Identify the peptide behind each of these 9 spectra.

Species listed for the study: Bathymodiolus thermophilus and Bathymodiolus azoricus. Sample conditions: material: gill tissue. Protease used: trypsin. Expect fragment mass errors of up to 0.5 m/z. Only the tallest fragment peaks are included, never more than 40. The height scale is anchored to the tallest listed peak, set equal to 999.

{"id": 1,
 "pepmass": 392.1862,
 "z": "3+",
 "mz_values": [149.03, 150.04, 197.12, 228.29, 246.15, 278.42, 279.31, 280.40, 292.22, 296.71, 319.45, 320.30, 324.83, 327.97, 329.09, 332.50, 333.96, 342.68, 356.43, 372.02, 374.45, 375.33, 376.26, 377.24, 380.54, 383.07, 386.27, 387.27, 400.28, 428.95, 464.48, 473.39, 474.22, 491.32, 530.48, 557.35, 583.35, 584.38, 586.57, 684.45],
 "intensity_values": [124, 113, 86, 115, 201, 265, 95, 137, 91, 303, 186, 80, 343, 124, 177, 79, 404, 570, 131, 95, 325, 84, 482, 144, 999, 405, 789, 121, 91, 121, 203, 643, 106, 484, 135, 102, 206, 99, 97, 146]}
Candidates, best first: {"TGHSSLTDGSGR": "high"}
Intensity explained: 39%
Bond coverage: 4 of 11
Peak labels: 246.15 (y5^2+); 292.22 (b6^2+); 296.71 (y6^2+); 342.68 (b7^2+); 376.26 (y4); 377.24 (y4 M+1); 386.27 (precursor-18^3+); 400.28 (b8^2+); 428.95 (b9^2+); 491.32 (y5); 583.35 (b6); 584.38 (b6 M+1); 684.45 (b7)

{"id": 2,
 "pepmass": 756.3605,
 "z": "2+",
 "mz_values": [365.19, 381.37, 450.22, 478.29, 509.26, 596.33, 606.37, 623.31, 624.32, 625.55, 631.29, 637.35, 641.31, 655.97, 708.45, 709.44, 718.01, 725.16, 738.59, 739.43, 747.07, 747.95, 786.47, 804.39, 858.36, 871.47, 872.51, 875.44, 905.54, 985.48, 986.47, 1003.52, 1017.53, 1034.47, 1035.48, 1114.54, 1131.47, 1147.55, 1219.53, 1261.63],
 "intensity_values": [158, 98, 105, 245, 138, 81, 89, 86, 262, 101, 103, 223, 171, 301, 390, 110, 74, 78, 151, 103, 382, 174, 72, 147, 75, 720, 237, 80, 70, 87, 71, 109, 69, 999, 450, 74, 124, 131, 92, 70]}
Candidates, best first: {"SYNIYYAQQSFK": "high"}
Intensity explained: 81%
Bond coverage: 8 of 11
Peak labels: 365.19 (b3); 381.37 (y3); 450.22 (a4); 478.29 (b4); 509.26 (y4); 623.31 (b5-18); 624.32 (b5-17); 631.29 (y10^2+); 637.35 (y5); 641.31 (b5); 708.45 (y6); 709.44 (y6 M+1); 747.07 (precursor-18^2+); 786.47 (b6-18); 804.39 (b6); 858.36 (b7-17); 871.47 (y7); 872.51 (y7 M+1); 875.44 (b7); 985.48 (b8-18); 1003.52 (b8); 1017.53 (y8-17); 1034.47 (y8); 1035.48 (y8 M+1); 1114.54 (b9-17); 1131.47 (b9); 1147.55 (y9); 1261.63 (y10)

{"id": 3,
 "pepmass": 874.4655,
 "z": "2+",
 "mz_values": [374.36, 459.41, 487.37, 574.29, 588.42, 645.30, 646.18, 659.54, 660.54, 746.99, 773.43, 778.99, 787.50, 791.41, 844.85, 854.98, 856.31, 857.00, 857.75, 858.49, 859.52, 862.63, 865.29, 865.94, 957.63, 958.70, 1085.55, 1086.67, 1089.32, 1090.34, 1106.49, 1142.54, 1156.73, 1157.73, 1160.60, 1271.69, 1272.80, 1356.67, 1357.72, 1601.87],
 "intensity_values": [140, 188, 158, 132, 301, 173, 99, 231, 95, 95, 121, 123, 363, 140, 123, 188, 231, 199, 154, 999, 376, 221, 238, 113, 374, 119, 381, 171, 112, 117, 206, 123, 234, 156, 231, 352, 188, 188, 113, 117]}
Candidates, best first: {"EFTVDAQVAQATINLK": "high"}
Intensity explained: 72%
Bond coverage: 11 of 15
Peak labels: 374.36 (y3); 459.41 (b4-18); 487.37 (y4); 574.29 (b5-18); 588.42 (y5); 645.30 (b6-18); 659.54 (y6); 660.54 (y6 M+1); 773.43 (b7-18); 787.50 (y7); 791.41 (b7); 858.49 (y8); 859.52 (y8 M+1); 957.63 (y9); 958.70 (y9 M+1); 1085.55 (y10); 1086.67 (y10 M+1); 1142.54 (b11-18); 1156.73 (y11); 1157.73 (y11 M+1); 1160.60 (b11); 1271.69 (y12); 1272.80 (y12 M+1); 1356.67 (b13-18); 1601.87 (b15)

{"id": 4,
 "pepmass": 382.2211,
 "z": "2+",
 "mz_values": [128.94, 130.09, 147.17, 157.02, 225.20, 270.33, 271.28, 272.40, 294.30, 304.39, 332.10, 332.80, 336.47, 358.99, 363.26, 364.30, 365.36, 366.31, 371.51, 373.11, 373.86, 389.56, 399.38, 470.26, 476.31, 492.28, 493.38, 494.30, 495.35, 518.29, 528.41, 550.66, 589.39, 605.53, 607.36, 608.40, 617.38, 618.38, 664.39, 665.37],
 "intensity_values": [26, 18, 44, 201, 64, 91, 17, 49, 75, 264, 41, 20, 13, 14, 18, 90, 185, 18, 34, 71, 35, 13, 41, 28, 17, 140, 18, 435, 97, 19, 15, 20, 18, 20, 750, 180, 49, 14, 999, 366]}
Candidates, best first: {"VGIEAFK": "high"}
Intensity explained: 83%
Bond coverage: 6 of 6
Peak labels: 147.17 (y1); 157.02 (b2); 270.33 (b3); 294.30 (y2); 304.39 (y5^2+); 365.36 (y3); 366.31 (y3 M+1); 399.38 (b4); 470.26 (b5); 494.30 (y4); 495.35 (y4 M+1); 607.36 (y5); 608.40 (y5 M+1); 617.38 (b6); 618.38 (b6 M+1); 664.39 (y6); 665.37 (y6 M+1)

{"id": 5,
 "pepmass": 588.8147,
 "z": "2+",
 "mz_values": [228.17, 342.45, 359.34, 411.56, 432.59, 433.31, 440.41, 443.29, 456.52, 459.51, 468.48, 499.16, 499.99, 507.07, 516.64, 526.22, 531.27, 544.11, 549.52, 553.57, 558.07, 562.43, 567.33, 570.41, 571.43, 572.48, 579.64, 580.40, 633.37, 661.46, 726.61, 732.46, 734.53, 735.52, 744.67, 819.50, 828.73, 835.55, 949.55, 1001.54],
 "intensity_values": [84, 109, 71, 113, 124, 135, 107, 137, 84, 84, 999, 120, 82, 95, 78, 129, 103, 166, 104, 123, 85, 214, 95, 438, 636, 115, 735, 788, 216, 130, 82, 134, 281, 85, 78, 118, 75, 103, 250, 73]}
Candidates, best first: {"LNNTTSITNAK": "high"}
Intensity explained: 26%
Bond coverage: 5 of 10
Peak labels: 228.17 (b2); 433.31 (y4); 443.29 (b4); 579.64 (precursor-18^2+); 633.37 (y6); 734.53 (y7); 735.52 (y7 M+1); 835.55 (y8); 949.55 (y9)

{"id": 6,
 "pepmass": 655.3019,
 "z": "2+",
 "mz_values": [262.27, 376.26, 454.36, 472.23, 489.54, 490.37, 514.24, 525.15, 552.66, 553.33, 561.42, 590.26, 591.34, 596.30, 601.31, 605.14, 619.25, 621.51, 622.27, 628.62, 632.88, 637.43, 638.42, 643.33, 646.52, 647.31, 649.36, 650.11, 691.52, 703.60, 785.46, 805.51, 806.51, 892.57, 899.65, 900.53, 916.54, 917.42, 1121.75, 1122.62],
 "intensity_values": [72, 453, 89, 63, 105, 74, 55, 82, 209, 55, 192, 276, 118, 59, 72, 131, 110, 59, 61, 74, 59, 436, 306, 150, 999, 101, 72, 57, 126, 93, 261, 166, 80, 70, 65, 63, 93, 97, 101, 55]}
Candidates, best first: {"TSDNSNTTINSR": "high"}
Intensity explained: 58%
Bond coverage: 9 of 11
Peak labels: 262.27 (y2); 376.26 (y3); 472.23 (y4-17); 489.54 (y4); 561.42 (y10^2+); 590.26 (y5); 591.34 (y5 M+1); 601.31 (b6-18); 605.14 (y11^2+); 619.25 (b6); 646.52 (precursor-18^2+); 691.52 (y6); 805.51 (y7); 806.51 (y7 M+1); 892.57 (y8); 916.54 (b9-18); 917.42 (b9-17); 1121.75 (y10); 1122.62 (y10 M+1)

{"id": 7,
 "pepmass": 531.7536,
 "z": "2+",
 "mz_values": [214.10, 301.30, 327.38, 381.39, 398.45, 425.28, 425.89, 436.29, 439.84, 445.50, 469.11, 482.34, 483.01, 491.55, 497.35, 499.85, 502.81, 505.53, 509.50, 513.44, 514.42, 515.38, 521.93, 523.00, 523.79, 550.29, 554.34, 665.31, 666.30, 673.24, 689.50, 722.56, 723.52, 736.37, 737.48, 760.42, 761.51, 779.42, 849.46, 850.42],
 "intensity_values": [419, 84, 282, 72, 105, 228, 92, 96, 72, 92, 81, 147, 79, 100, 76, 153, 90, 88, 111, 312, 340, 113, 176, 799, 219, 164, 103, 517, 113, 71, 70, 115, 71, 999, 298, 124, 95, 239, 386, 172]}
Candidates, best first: {"VNIADNNM[+15.9949]R": "high"}
Intensity explained: 63%
Bond coverage: 6 of 8
Peak labels: 214.10 (b2); 327.38 (b3); 381.39 (b4-17); 425.28 (y7^2+); 436.29 (y3); 482.34 (y8^2+); 513.44 (b5); 523.00 (precursor-18^2+); 550.29 (y4); 665.31 (y5); 666.30 (y5 M+1); 736.37 (y6); 737.48 (y6 M+1); 849.46 (y7); 850.42 (y7 M+1)

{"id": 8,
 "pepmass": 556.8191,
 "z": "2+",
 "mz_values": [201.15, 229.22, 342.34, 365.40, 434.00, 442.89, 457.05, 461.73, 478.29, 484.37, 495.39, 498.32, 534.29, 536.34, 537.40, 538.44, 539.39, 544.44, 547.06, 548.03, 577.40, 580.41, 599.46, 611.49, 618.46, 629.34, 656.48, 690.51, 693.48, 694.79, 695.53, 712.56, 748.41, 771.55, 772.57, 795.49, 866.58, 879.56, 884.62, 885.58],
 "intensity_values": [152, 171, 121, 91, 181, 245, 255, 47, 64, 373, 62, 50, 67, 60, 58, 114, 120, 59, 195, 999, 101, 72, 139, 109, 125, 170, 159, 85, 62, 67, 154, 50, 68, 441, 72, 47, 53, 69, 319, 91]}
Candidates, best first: {"DIIDTAPVIR": "fairly high"}
Intensity explained: 62%
Bond coverage: 4 of 9
Peak labels: 201.15 (a2); 229.22 (b2); 342.34 (b3); 434.00 (y8-18^2+); 442.89 (y8^2+); 484.37 (y4); 538.44 (y5-17); 548.03 (precursor-18^2+); 629.34 (b6); 656.48 (y6); 771.55 (y7); 772.57 (y7 M+1); 866.58 (y8-18); 884.62 (y8); 885.58 (y8 M+1)

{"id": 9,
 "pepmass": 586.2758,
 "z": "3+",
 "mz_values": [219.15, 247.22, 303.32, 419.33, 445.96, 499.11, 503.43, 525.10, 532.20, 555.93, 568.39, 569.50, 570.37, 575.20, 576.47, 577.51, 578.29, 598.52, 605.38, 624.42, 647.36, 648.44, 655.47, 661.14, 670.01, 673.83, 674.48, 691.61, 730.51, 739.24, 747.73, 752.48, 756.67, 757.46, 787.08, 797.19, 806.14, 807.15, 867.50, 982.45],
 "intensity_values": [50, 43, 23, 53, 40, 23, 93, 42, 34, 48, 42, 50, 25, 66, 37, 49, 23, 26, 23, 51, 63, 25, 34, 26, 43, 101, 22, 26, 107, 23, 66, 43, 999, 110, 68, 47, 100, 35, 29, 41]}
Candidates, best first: {"RFDIDKDDFNAASDK": "high"}
Intensity explained: 20%
Bond coverage: 7 of 14
Peak labels: 419.33 (b3); 445.96 (b7^2+); 503.43 (b8^2+); 555.93 (y10^2+); 605.38 (y6); 647.36 (b5); 648.44 (b5 M+1); 752.48 (y7); 806.14 (b14^2+); 867.50 (y8); 982.45 (y9)